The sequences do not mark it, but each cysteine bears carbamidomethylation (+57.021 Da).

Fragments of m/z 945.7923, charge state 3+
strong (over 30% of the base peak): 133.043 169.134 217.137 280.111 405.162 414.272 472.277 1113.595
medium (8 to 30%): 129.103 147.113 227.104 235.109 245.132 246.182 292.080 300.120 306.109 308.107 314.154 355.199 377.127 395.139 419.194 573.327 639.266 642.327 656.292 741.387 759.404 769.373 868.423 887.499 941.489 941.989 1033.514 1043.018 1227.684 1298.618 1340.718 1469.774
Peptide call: LMCFSIDSPDSLENIPEKWTPEVK (confidence 99%)
Modified residues: only the fixed ones
Chemical formula: C126H195N29O41S2
Calculated mass: 2834.3507 Da
Explained intensity: 77%
Cleavages seen: 13 of 23
Ion assignments:
ion	m/z
y9	1113.595
y4	472.277
b3	405.162
internal CF-CO	280.111
imm C(cam)	133.043
a2	217.137
internal CF	308.107
internal CFS	395.139
internal CFS-H2O	377.127
internal PEKWT	642.327
y1-H2O	129.103
internal DSP	300.120
y7	887.499
y5	573.327
y2	246.182
y11	1340.718
y16++ 13C	941.989
y6-H2O	741.387
y6	759.404
y12	1469.774
y1	147.113
internal PDSLEN	656.292
y18-H2O++	1033.514
internal PE	227.104
internal PEK	355.199
b5	639.266
b2	245.132
internal MC	292.080
y16++	941.489
internal FS	235.109

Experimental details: Species sampled: Homo sapiens. The method of fragmentation was HCD.